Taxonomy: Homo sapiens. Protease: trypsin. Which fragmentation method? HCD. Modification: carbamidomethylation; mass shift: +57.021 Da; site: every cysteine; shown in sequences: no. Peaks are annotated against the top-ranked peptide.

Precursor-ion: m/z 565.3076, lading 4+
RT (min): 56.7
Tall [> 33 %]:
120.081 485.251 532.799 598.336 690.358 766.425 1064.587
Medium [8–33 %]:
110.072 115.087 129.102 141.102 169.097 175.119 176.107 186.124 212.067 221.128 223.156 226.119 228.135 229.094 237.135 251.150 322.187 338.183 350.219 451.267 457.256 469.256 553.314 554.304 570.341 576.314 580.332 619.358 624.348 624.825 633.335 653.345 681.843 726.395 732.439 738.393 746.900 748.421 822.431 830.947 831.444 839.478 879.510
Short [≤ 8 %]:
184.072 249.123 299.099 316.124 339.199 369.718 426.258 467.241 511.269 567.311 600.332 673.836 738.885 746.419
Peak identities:
mz,ion
175.119,y1
322.187,y2
469.256,y3
726.395,y5
839.478,y6
1064.587,y8
532.799,y8^2+
576.314,y9^2+
633.335,y10^2+
690.358,y11^2+
746.900,y12^2+
249.123,b2
485.251,b4
598.336,b5
766.425,b7
879.510,b8
554.304,b10^2+
567.311,y9-H2O^2+
624.825,y10-NH3^2+
681.843,y11-NH3^2+
738.393,y12-NH3^2+
822.431,y14-NH3^2+
467.241,b4-H2O
748.421,b7-H2O
221.128,a2
457.256,a4
570.341,a5
141.102,int PA-CO
169.097,int PA
223.156,int HI-CO
226.119,int PQ
228.135,int LN
229.094,int NN
237.135,int VH
251.150,int HI
316.124,int NNS
338.183,int TVH
350.219,int VHI
451.267,int TVHI
110.072,H immonium
120.081,F immonium
Likeliest peptide: FTVHIPALNNSPQLKEFFR
Estimated confidence: 99%
PTMs: none
Source protein: Sorting nexin-15 (SNX15, Q9NRS6)
Location: 106-124
Precursor neutral mass: 2257.201 Da
Residues whose order the peaks leave open: F1-T2, V3-H4, P6-A7, P12-Q13, K15-E16